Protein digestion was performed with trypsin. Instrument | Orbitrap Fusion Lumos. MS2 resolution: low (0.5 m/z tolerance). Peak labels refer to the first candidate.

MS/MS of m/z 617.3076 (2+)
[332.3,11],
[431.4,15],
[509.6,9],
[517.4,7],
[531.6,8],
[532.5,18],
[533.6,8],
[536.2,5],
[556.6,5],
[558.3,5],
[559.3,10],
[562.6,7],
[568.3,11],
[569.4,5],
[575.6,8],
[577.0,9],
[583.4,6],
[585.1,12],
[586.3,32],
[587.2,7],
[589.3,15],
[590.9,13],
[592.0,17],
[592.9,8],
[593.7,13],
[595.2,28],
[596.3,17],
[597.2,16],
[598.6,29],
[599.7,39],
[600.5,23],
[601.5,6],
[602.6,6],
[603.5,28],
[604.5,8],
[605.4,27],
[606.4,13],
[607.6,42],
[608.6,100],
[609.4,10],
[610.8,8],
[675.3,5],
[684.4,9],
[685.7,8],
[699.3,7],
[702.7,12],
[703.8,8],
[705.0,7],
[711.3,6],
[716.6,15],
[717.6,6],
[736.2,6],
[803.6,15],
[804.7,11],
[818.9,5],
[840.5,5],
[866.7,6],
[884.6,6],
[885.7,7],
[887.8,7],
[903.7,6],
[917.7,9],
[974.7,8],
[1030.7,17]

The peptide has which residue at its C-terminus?
K (lysine).

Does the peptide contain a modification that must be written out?
No reportable modification.

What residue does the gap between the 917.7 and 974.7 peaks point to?
Gap of 57.0 observed, consistent with residue mass 57.0 for glycine (G).

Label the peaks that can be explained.
- 332.3: y3 +QGK
- 532.5: y5 +TV
- 603.5: y6 +A
- 716.6: y7 +L
- 917.7: y9 +NS
- 974.7: y10 +G
- 531.6: y11²⁺ +S
- 1030.7: b11
- 684.4: b8-H2O
- 884.6: b10-H2O
- 885.7: b10-NH3
- 431.4: y4 or b5
- 803.6: y8 or b9
- 608.6: p-H2O²⁺
- 533.6: y5 M+1
- 604.5: y6 M+1
- 717.6: y7 M+1

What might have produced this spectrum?
1) DGSGNSLATVQGK - confident, 99%

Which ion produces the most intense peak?
The ion p-H2O²⁺ accounts for m/z 608.6: the whole peptide after loss of water.

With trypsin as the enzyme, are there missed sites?
Zero missed sites.

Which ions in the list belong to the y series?
y3, y5, y6, y7, y9, y10 and y11.